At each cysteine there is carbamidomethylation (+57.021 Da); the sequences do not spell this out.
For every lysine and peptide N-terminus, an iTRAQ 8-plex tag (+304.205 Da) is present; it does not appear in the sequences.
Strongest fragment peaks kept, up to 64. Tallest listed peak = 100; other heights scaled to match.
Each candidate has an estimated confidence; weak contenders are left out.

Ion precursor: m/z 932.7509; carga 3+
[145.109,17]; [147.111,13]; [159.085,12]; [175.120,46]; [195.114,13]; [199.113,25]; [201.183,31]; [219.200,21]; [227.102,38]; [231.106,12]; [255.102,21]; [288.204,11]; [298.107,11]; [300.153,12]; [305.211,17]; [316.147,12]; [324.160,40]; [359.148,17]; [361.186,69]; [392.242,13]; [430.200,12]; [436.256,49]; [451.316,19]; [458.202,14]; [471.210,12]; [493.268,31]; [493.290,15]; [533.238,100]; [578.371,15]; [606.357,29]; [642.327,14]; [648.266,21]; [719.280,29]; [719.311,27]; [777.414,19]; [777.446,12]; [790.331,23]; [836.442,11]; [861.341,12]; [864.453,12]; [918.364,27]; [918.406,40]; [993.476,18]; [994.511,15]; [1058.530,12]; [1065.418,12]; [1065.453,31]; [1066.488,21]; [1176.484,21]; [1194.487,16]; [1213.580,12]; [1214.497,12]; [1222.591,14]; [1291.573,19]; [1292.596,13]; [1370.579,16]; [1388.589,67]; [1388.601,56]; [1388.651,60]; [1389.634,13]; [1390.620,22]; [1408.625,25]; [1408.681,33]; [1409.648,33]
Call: MGLGNSETQGEPPEFGAAADGDADR - 99%
Modified residues: only the fixed ones; Calculated monoisotopic mass: 2795.2611 Da; Error: -10.8 ppm; Share of listed intensity explained: 48%; Protein's organism: Arachis hypogaea
Identified fragments:
m/z 175.12: y1
m/z 195.11: int PP
m/z 227.10: int EP
m/z 305.21: tag ion
m/z 361.19: y3
m/z 436.26: b1
m/z 458.20: y4-H2O
m/z 493.27: b2
m/z 533.24: y5
m/z 578.37: a3
m/z 606.36: b3
m/z 648.27: y6
m/z 777.41: b5
m/z 790.33: y8
m/z 864.45: b6
m/z 918.41: y10
m/z 1065.45: y11
m/z 1176.48: y12-H2O
m/z 1194.49: y12
m/z 1222.59: b9
m/z 1291.57: y13
m/z 1370.58: y14-H2O
m/z 1388.60: y14
m/z 1408.68: b11

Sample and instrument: Sample source (organism): Arachis hypogaea. Conditions of this sample: run type: fraction series; material: shell; extract: high-pH reversed-phase peptide fraction; itraq channels: mixed treatment conditions. Digestion protease: trypsin. Instrument = TripleTOF 5600.